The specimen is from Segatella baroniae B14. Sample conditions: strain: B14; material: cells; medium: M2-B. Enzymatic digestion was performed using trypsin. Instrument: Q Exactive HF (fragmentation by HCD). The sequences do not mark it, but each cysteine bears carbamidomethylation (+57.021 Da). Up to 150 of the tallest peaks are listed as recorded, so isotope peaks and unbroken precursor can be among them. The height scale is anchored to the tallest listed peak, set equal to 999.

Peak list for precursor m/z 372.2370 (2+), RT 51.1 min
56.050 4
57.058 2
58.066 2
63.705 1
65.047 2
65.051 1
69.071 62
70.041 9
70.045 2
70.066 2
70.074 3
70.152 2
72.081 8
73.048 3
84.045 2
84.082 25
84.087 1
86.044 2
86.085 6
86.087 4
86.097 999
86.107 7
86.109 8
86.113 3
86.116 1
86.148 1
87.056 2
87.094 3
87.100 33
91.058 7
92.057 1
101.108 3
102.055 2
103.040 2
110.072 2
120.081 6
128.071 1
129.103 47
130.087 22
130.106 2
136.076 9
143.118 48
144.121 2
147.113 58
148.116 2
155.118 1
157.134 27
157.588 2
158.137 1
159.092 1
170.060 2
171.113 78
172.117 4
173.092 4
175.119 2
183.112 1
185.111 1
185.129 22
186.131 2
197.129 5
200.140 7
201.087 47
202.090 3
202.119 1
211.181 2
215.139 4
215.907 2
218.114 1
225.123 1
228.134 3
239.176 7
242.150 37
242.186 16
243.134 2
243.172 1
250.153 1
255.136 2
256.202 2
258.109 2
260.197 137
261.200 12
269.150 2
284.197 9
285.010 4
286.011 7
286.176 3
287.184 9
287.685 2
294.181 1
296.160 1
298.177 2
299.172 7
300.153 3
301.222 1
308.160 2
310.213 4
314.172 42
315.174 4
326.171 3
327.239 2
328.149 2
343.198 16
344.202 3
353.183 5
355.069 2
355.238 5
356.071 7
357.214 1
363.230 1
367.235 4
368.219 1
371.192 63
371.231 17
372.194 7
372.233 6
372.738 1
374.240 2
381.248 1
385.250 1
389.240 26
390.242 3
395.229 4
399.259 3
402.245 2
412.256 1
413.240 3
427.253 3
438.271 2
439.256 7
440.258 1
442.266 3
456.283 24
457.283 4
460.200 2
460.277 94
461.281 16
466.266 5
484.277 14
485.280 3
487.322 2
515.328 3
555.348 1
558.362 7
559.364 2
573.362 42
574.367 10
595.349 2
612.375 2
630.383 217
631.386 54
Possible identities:
1. IGIAELK (99%)
Modified residues: none; Molecular formula: C34H62N8O10; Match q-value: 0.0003; Source protein: Large ribosomal subunit protein uL15 (rplO, D8E042); Order not shown by the fragments: none
Peak annotations: imm(E-H2O) = 84.045 | imm(K-NH3) = 84.082 | imm(L/I) = 86.097 | imm(K) = 101.108 | imm(E) = 102.055 | y1-H2O = 129.103 | y1-NH3 = 130.087 | y1-H2O isotope = 130.106 | a2 = 143.118 | a2 isotope = 144.121 | y1 = 147.113 | y1 isotope = 148.116 | int. IA-CO = 157.134 | int. IA-CO isotope = 158.137 | b2 = 171.113 | b2 isotope = 172.117 | int. AE-CO = 173.092 | int. IA = 185.129 | int. IA isotope = 186.131 | int. AE = 201.087 | int. AE isotope = 202.090 | int. EL-CO = 215.139 | int. EL-H2O = 225.123 | int. GIA = 242.150 | y2-H2O = 242.186 | int. EL = 243.134 | y2-NH3 = 243.172 | a3 = 256.202 | y2 = 260.197 | y2 isotope = 261.200 | b3 = 284.197 | y5 2+ = 287.184 | y5 2+ isotope = 287.685 | int. IAE-H2O = 296.160 | int. IAE = 314.172 | int. IAE isotope = 315.174 | a4 = 327.239 | b4 = 355.238 | precursor-H2O 2+ = 363.230 | int. GIAE = 371.192 | y3-H2O = 371.231 | int. GIAE isotope = 372.194 | y3-H2O isotope = 372.233 | y3 = 389.240 | y3 isotope = 390.242 | int. IAEL = 427.253 | y4-H2O = 442.266 | a5 = 456.283 | a5 isotope = 457.283 | y4 = 460.277 | y4 isotope = 461.281 | b5-H2O = 466.266 | b5 = 484.277 | b5 isotope = 485.280 | y5-H2O = 555.348 | y5 = 573.362 | y5 isotope = 574.367 | y6-H2O = 612.375 | y6 = 630.383 | y6 isotope = 631.386